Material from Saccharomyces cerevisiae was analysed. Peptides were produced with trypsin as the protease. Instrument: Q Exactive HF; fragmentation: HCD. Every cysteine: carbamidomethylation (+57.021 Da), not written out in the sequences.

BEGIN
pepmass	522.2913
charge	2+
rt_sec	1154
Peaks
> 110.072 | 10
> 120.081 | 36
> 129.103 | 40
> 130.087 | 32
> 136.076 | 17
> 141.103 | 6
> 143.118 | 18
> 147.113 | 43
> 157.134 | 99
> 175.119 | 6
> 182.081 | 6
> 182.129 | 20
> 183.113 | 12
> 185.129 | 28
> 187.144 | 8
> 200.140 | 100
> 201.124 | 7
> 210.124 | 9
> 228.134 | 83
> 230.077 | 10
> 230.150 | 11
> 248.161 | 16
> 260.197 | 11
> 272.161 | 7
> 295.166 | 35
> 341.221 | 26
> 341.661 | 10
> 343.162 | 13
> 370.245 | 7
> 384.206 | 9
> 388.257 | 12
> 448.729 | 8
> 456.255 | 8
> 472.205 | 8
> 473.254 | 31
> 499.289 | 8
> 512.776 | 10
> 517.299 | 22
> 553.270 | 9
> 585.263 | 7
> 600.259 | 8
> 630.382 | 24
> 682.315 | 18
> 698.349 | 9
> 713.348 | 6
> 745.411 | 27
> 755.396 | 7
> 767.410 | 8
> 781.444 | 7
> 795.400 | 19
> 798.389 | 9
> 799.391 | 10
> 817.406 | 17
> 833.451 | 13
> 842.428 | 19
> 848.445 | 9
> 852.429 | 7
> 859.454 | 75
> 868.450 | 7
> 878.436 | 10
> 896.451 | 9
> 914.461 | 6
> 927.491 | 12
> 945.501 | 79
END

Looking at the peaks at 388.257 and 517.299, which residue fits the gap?
The spacing comes out at 129.042. That corresponds to glutamate (E), residue mass 129.043.

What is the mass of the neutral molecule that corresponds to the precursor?
1042.568 Da, calculated as (m/z − 1.00728) × 2.

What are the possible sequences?
  ALNDLEQLK (high)

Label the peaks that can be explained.
129.10 -> y_1-18, 130.09 -> y_1-17, 147.11 -> y_1, 157.13 -> a_2, 185.13 -> b_2, 260.20 -> y_2, 343.16 -> internal-LND, 370.25 -> y_3-18, 388.26 -> y_3, 472.21 -> internal-NDLE, 499.29 -> y_4-18, 517.30 -> y_4, 630.38 -> y_5, 745.41 -> y_6, 842.43 -> y_7-17, 859.45 -> y_7

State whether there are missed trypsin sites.
No missed cleavages.

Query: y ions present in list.
y1, y2, y3, y4, y5, y6 and y7.

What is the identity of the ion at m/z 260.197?
The m/z 260.197 peak is y_2, meaning the last 2 residues (LK), charge 1+.

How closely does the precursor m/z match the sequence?
The calculated value is m/z 522.2902, and the resulting error is +2.1 ppm.